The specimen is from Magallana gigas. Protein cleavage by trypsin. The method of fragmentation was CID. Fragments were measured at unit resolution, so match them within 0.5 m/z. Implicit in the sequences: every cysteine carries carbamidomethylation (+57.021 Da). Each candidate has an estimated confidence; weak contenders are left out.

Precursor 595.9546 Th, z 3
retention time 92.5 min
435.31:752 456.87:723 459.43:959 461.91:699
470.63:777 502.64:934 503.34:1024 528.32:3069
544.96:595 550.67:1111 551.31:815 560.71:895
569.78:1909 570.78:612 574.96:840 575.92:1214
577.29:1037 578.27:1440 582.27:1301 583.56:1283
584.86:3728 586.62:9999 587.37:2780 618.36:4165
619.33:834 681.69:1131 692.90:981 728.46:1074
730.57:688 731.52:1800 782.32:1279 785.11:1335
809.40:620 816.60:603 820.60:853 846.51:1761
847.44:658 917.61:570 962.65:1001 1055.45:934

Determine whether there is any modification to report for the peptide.
Nope.

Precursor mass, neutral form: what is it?
Subtract 1.00728 from the m/z and multiply the result by 3: 1784.842 Da.

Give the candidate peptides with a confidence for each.
ATDHDEISADIDTALAK
Estimated confidence: 99%

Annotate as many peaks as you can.
618.36 y6+
584.86 b11++
528.32 b10++
731.52 y7+
846.51 y8+
785.11 b15++
782.32 b7+
575.92 b11-H2O++
681.69 y13++
728.46 b14++
503.34 y5+
692.90 b13++
459.43 y9++
502.64 y10++
1055.45 b10+
820.60 b16++
619.33 y6+ iso1
470.63 b9++
435.31 b8++
461.91 b9-H2O++
847.44 y8+ iso1
917.61 y9+

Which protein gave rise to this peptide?
SLIT-ROBO Rho GTPase-activating protein 1 (CGI_10021472, K1Q0J3), residues 925 to 941.